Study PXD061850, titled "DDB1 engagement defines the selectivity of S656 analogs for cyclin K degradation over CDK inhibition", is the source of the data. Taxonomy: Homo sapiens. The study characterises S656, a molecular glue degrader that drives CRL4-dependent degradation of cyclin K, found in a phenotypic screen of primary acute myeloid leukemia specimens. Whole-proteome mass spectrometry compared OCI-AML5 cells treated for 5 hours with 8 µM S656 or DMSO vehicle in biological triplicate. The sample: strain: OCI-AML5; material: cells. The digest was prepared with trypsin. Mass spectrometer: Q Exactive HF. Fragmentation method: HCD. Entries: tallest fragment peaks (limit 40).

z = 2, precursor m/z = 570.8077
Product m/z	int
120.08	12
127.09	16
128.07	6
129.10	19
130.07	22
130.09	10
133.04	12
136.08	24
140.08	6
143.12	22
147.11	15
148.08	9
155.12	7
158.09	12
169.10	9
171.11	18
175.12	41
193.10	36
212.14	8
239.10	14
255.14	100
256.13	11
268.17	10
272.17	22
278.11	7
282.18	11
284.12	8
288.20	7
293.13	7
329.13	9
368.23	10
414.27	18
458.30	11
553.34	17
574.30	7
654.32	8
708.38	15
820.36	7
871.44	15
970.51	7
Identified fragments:
ion	m/z
y1	147.11
y4	414.27
y5	574.30
b2	284.12
y1-H2O	129.10
y1-NH3	130.09
a1	127.09
a2	256.13
imm. C(cam)	133.04
Interpretation: [+26.0157]-QELGIC[+57.0215]PAVK
Match probability: 40%
Alternative assignments: something else [60%]